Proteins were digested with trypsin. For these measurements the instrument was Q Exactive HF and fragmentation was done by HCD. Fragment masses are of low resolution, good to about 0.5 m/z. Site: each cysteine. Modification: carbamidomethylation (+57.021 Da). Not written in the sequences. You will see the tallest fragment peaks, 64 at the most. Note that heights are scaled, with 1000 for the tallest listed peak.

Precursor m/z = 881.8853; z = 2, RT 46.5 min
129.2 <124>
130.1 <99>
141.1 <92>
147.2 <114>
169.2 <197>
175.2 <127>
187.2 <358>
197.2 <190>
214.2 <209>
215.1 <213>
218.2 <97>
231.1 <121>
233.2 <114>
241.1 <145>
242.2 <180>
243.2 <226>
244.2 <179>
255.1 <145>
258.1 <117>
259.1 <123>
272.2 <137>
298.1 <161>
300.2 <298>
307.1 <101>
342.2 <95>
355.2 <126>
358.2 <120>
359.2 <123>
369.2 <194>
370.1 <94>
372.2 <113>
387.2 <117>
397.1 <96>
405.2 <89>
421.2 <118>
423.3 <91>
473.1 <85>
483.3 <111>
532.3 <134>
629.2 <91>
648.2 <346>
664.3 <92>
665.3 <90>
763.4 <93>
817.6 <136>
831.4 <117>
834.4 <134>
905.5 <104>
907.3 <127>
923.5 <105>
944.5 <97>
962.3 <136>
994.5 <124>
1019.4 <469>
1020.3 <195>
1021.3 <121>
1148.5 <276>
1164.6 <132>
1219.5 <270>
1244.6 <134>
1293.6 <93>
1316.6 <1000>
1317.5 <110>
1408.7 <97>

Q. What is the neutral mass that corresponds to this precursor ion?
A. The value is 1761.756 Da, the product of (m/z − 1.00728) and 2.

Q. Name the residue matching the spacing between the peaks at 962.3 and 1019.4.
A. The observed gap, 57.1, agrees with the residue mass of glycine (G), 57.0.

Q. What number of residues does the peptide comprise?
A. It contains 17 residues.

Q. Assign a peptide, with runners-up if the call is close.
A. DALFPAEGGAADCESPR
Conf.: 99%

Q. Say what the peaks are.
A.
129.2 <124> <?>
130.1 <99> <?>
141.1 <92> <?>
147.2 <114> <?>
169.2 <197> <b2-H2O>
175.2 <127> <y1>
187.2 <358> <b2>
197.2 <190> <?>
214.2 <209> <?>
215.1 <213> <?>
218.2 <97> <?>
231.1 <121> <?>
233.2 <114> <?>
241.1 <145> <?>
242.2 <180> <?>
243.2 <226> <?>
244.2 <179> <?>
255.1 <145> <?>
258.1 <117> <?>
259.1 <123> <?>
272.2 <137> <y2 or a3>
298.1 <161> <?>
300.2 <298> <b3>
307.1 <101> <?>
342.2 <95> <y3-NH3>
355.2 <126> <?>
358.2 <120> <?>
359.2 <123> <y3>
369.2 <194> <?>
370.1 <94> <?>
372.2 <113> <?>
387.2 <117> <?>
397.1 <96> <?>
405.2 <89> <?>
421.2 <118> <?>
423.3 <91> <?>
473.1 <85> <?>
483.3 <111> <?>
532.3 <134> <?>
629.2 <91> <?>
648.2 <346> <y5>
664.3 <92> <?>
665.3 <90> <?>
763.4 <93> <y6>
817.6 <136> <?>
831.4 <117> <?>
834.4 <134> <y7>
905.5 <104> <y8>
907.3 <127> <?>
923.5 <105> <?>
944.5 <97> <?>
962.3 <136> <y9>
994.5 <124> <?>
1019.4 <469> <y10>
1020.3 <195> <y10 13C>
1021.3 <121> <?>
1148.5 <276> <y11>
1164.6 <132> <?>
1219.5 <270> <y12>
1244.6 <134> <?>
1293.6 <93> <?>
1316.6 <1000> <y13>
1317.5 <110> <y13 13C>
1408.7 <97> <?>

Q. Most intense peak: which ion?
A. It is y13 at m/z 1316.6: the last 13 residues (PAEGGAADCESPR), charge 1+.